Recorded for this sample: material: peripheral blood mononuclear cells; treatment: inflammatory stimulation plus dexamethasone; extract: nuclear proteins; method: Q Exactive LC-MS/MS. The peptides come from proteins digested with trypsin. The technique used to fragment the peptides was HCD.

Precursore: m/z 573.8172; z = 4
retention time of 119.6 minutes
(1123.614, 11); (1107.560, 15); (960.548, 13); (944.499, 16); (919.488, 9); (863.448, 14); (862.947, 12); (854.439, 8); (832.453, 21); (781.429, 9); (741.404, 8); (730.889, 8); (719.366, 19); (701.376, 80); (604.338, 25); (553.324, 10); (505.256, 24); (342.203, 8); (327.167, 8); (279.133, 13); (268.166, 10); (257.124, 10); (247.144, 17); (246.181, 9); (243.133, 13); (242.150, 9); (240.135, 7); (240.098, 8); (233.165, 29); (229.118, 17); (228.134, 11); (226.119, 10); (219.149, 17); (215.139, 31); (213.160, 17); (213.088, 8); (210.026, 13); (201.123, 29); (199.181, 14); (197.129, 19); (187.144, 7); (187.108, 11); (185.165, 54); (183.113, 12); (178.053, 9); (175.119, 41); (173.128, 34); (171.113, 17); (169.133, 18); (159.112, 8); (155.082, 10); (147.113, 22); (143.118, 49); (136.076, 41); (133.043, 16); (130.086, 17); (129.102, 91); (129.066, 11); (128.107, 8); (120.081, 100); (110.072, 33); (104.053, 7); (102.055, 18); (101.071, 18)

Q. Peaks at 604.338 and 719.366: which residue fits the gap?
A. The separation is 115.028, consistent with aspartate (D) at residue mass 115.027.

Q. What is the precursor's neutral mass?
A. Multiplying (m/z − 1.00728) by 4 gives a neutral mass of 2291.240 Da.

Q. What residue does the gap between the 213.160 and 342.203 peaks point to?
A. The gap is 129.043, which matches glutamate (E), residue mass 129.043.

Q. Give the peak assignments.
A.
y1 +R 175.119
y5 604.338
y6 +D 719.366
y7 +L 832.453
y8 +K 960.548
y9 +Y 1123.614
y12++ +TEK 741.404
y14++ +NE 862.947
y15++ +L 919.488
b2 +IV 213.160
b3 +E 342.203
y14-NH3++ 854.439
a2 185.165
immonium Q 101.071
immonium E 102.055
immonium Y 136.076
y14++ isotope 863.448

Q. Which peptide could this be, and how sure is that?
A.
  IVELLNETEKYKLDSLQTR (confident, 99%)

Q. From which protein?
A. A-kinase anchor protein 9 (AKAP9, Q99996), residues 3359 to 3377.

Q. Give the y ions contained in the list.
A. y1, y5, y6, y7, y8, y9, y12, y14 and y15.